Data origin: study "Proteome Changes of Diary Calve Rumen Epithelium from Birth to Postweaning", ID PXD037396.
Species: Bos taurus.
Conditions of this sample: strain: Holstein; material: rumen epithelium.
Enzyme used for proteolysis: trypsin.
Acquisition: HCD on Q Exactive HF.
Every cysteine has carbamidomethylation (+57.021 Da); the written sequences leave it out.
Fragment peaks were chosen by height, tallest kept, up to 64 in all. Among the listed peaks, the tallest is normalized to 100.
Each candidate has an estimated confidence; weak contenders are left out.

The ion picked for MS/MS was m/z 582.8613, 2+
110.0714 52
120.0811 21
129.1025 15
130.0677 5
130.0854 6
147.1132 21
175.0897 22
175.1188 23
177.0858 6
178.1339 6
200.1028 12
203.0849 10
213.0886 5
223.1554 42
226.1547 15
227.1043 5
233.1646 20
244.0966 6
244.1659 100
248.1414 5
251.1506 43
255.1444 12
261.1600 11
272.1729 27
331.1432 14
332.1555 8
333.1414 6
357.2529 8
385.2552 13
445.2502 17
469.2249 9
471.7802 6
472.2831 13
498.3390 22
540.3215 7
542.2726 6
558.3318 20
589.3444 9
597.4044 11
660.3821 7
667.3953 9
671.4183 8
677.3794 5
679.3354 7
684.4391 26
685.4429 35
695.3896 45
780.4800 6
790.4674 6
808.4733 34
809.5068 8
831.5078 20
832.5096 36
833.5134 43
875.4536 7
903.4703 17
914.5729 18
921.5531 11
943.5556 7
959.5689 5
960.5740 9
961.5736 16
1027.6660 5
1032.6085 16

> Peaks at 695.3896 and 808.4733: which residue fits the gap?
The observed gap, 113.0837, agrees with the residue mass of leucine or isoleucine (L/I), 113.0841.

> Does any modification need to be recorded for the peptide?
No, none.

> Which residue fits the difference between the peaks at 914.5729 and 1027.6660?
The gap amounts to 113.0931; the matching residue is leucine or isoleucine (L/I) at residue mass 113.0841.

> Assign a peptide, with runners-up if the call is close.
HLSMLILLPK, firm, 99%

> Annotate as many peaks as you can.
{"y1 +K": 147.1132, "y2 +P": 244.1659, "y3 +L": 357.2529, "y8": 914.5729, "y9 +L": 1027.6660, "b2 +HL": 251.1506, "b4 +SM": 469.2249, "b6 +LI": 695.3896, "b7 +L": 808.4733, "b8 +L": 921.5531, "y1-H2O": 129.1025, "y1-NH3": 130.0854, "y2-H2O": 226.1547, "b6-H2O": 677.3794, "b7-H2O": 790.4674, "a2": 223.1554, "a6": 667.3953, "a7": 780.4800, "internal-LSML": 445.2502, "imm. H": 110.0714}
Another precursor seems to contribute: MAQFSVLLPR, charge 2, m/z 581.33; its peaks: y1 175.1188, b2 203.0849, y2 272.1729, b3 331.1432, y3 385.2552, y4 498.3390, y6 684.4391, y7 831.5078, y8 959.5689